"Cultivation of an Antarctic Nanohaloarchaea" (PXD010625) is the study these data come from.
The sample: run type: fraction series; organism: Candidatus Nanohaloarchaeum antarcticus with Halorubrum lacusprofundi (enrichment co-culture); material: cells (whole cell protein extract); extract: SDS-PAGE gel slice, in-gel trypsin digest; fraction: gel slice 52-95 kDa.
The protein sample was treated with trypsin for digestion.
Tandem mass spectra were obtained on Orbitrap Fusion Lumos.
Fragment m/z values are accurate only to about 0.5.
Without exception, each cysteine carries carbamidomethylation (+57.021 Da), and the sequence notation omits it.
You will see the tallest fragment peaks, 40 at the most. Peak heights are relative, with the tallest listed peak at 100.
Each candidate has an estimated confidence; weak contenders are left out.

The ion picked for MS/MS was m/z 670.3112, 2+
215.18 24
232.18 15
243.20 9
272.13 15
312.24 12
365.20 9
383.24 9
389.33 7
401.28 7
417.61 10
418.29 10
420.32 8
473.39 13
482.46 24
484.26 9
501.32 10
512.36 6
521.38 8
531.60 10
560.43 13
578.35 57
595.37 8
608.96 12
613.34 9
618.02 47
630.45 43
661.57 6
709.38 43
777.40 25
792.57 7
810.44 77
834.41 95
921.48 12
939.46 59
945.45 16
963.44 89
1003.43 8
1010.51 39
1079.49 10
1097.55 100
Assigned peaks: a2 at 215.18; b2 at 243.20; b3-H2O at 312.24; b4-H2O at 383.24; b4 at 401.28; y4 at 420.32; b5-H2O at 512.36; y5 at 521.38; y6 at 578.35; b6-H2O at 613.34; precursor-H2O 2+ at 661.57; y7 at 709.38; y8-H2O at 792.57; y8 at 810.44; y9-H2O at 921.48; y9 at 939.46; b10-H2O at 1003.43; y10 at 1010.51; y11-H2O at 1079.49; y11 at 1097.55
Assignment: ELSAETMGTTGSR - firm
PTMs: none
Molecular formula: C52H90N16O23S
Calculated mass: 1338.6085 Da
Bonds covered: 8 of 12
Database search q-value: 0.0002
Observed mass: 1338.608 Da